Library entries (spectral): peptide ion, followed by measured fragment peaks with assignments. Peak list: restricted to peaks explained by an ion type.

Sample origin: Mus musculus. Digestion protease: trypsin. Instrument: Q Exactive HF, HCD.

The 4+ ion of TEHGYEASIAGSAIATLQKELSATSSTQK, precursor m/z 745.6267
(129.102,100) y1-H2O
(130.086,24) y1-NH3
(136.075,79) Imm-Y
(147.112,42) y1
(198.086,19) internal AGS-H2O
(216.097,14) internal AGS
(242.149,17) internal IAG
(258.143,19) y2-NH3
(485.716,15) b9-H2O 2+
(550.283,18) y5
(651.328,28) y6
(722.365,18) y7
(761.405,20) y14 2+
(788.319,23) b7
(796.927,36) y15 2+
(809.399,43) y8
(853.468,31) y16 2+
(857.335,58) b8-H2O
(875.347,37) b8
(922.483,18) y9
(932.500,14) y18 2+
(961.013,46) y19 2+
(970.421,23) b9-H2O
(996.533,29) y20 2+
(1051.524,25) y10
(1179.618,18) y11
Reliability: 99%

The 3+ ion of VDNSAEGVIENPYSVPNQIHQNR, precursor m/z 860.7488
(136.075,6) Imm-Y
(175.118,11) y1
(187.107,5) a2
(202.081,8) internal NS
(215.101,10) b2
(230.076,4) internal DN
(243.131,4) internal IE
(286.138,5) internal EGV
(289.160,6) y2
(329.144,6) b3
(330.143,9) internal PYS-H2O
(348.154,4) internal PYS
(357.176,7) internal IEN
(398.166,4) b4-H2O
(416.176,5) b4
(417.216,7) y3
(469.203,3) b5-H2O
(487.214,4) b5
(503.760,18) y8 2+
(554.277,16) y4
(656.250,5) b7-NH3
(667.364,5) y5
(673.275,4) b7
(726.868,16) y12 2+
(755.321,4) b8-NH3
(772.345,4) b8
(783.890,6) y13 2+
(848.411,4) y14 2+
(904.953,8) y15 2+
(909.459,4) y7
(982.997,6) y17 2+
(989.488,6) y8-NH3
(1006.514,100) y8
(1047.519,4) y18 2+
(1105.582,10) y9
(1192.613,16) y10
(1355.674,4) y11
(1452.729,20) y12
(1566.769,5) y13
(1695.810,3) y14
Reliability: 99%